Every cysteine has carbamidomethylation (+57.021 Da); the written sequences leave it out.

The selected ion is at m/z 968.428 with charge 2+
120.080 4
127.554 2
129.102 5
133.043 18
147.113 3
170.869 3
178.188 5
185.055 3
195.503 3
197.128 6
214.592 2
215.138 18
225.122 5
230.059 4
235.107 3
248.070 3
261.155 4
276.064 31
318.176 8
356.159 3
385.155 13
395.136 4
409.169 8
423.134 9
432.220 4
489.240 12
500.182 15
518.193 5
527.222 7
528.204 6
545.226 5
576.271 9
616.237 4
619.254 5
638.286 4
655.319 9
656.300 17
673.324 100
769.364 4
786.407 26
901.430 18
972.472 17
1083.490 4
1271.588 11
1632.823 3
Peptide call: EICDFGNQADLPSGNGNK
ID confidence: 99%
Modifications: only the fixed ones | Chemical formula: C79H122N24O31S | Theoretical neutral mass: 1934.8429 Da | Observed mass: 1934.841 Da | Residues the ladder does not order: E1-D4, G6-Q8
Fragment assignments:
120.080,Imm-F
129.102,y1-H2O
133.043,Imm-C(cam)
147.113,y1
215.138,a2
225.122,b2-H2O
248.070,int(CD-CO)
261.155,y2
276.064,int(CD)
318.176,y3
385.155,b3-H2O
423.134,int(CDF)
432.220,y4
489.240,y5
500.182,b4-H2O
518.193,b4
527.222,int(PSGNGN)
576.271,y6
655.319,y7-H2O
656.300,y7-NH3
673.324,y7
786.407,y8
901.430,y9
972.472,y10
1271.588,y13

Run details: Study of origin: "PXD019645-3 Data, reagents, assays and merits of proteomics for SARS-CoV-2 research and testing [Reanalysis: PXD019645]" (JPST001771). Proteins were cut into peptides with trypsin. Data acquired on Orbitrap Fusion Lumos.